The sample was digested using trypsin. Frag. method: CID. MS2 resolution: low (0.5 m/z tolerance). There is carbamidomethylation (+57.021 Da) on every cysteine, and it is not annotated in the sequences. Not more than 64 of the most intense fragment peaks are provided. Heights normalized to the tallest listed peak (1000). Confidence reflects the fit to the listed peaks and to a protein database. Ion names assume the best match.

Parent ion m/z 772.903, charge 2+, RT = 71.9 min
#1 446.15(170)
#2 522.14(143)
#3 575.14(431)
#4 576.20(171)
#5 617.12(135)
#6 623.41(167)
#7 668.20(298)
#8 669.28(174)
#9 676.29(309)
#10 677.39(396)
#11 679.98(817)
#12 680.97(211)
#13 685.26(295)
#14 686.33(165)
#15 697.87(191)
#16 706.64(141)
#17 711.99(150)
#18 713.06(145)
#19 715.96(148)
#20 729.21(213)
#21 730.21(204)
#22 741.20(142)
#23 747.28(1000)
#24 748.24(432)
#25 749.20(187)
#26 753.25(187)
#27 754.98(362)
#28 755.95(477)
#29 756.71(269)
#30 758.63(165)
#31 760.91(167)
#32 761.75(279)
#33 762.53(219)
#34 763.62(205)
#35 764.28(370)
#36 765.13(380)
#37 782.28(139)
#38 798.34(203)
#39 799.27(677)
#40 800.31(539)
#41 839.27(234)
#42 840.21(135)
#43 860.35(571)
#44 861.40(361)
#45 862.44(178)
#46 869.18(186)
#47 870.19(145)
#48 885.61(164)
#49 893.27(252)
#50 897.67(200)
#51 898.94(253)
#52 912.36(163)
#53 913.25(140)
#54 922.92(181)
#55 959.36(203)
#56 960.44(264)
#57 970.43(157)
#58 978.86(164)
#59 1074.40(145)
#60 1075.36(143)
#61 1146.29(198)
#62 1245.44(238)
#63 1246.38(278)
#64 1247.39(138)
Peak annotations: y3 = 446.15, y4 = 575.14, y5 = 676.29, y6 = 747.28, y7 = 860.35, y8 = 959.36, y9 = 1074.40, y11 = 1245.44, y11++ = 623.41, y12++ = 679.98, b7 = 685.26, b8 = 798.34, b10 = 970.43, b7-NH3 = 668.20, p-H2O++ = 764.28, y4 M+1 = 576.20, b7 M+1 = 686.33, y6 M+1 = 748.24, y7 M+1 = 861.40
Potential peptides:
1. DALGNDVIATEWLK [firm]
Calculated monoisotopic mass: 1543.7882 Da
Bonds covered: 9 of 13
Neutral mass: 1543.791 Da
Order taken from the database: D1-A2, G4-N5, W12-K14